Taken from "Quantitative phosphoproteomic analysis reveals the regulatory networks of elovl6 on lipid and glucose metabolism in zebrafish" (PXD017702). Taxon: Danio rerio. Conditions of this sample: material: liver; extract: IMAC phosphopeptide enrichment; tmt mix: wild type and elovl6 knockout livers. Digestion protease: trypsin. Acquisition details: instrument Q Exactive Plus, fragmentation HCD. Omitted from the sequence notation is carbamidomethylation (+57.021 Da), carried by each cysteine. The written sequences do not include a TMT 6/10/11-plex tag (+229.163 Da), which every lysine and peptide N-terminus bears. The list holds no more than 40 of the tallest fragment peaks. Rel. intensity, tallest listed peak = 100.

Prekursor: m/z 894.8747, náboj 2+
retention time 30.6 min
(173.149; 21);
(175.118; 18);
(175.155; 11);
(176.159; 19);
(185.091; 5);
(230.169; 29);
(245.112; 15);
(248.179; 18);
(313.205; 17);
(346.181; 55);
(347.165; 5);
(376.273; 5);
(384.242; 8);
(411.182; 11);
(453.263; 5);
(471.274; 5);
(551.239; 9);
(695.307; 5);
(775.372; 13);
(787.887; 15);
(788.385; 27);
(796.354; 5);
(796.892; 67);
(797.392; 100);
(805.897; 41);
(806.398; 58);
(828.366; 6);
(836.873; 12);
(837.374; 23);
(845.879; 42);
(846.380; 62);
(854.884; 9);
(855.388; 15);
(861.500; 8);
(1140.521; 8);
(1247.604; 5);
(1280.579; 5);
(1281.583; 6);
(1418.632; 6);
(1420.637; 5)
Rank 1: T(+79.97)AS(+79.97)GSSITSFDGNR
Chance of being right: 0.80
Close rivals: T(+79.97)ASGS(+79.97)SITSFDGNR (confidence 0.10); T(+79.97)ASGSS(+79.97)ITSFDGNR (confidence 0.10)
Same sequence; the site is what is uncertain.
Protein: Protein NDRG1a isoform X1 (ndrg1a, A0AC58HZ95)
Residues: 327-340
Protein's organism: Danio rerio
Interpreted peaks, assuming the first:
175.118  y1
230.169  cleaved tag
346.181  y3
384.242  b2-H3PO4
411.182  b1
551.239  b3-H3PO4
695.307  y6
796.354  y7
845.879  parent-H3PO4++
846.380  parent-H3PO4++ M+1
1140.521  y11
1280.579  y13-H3PO4
1281.583  y13-H3PO4 M+1